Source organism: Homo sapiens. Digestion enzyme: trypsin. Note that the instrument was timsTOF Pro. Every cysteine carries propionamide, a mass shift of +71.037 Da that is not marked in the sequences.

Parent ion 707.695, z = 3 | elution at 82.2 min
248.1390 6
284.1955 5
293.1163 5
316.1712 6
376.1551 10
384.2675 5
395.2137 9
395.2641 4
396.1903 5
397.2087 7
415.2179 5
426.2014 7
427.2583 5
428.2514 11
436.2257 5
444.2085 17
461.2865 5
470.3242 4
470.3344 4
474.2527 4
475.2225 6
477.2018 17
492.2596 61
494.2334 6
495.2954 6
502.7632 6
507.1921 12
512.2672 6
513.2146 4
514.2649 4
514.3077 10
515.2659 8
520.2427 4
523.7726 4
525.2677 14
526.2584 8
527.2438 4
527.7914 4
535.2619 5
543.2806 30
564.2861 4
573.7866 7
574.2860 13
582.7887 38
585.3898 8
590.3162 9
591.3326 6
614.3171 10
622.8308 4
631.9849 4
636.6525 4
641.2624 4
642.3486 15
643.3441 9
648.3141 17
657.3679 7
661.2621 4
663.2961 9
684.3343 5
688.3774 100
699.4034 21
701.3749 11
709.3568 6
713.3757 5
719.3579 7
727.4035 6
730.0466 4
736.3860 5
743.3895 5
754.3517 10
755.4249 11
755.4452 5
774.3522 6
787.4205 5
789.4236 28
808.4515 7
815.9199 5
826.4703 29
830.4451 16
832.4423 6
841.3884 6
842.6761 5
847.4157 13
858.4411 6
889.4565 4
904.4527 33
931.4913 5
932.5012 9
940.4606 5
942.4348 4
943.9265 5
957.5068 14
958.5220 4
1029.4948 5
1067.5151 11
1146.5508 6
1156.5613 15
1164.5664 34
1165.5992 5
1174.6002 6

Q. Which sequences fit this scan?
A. VDTQVVLAMPYDTPVPGYR
ID confidence: 0.99

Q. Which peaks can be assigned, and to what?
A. y4 (492.2596); y5 (591.3326); y6 (688.3774); y7 (789.4236); y7(2+) (395.2137); y8 (904.4527); y9 (1067.5151); y10 (1164.5664); y10(2+) (582.7887); y11(2+) (648.3141); b4 (444.2085); b5 (543.2806); b6 (642.3486); b7 (755.4249); b8 (826.4703); b9 (957.5068); y4-NH3 (475.2225); y10-H2O (1146.5508); y10-H2O(2+) (573.7866); y10-NH3(2+) (574.2860); y15-H2O(2+) (830.4451); b4-H2O (426.2014); b5-H2O (525.2677); b5-NH3 (526.2584); b8-H2O (808.4515); int(VLA) (284.1955); int(LAM) (316.1712); int(TQVV) (428.2514); int(PYDT) (477.2018); int(MPYD) (507.1921); int(PVPGY) (514.2649)

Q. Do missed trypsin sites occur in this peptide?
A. Count: 0.

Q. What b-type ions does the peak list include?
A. b4, b5, b6, b7, b8 and b9.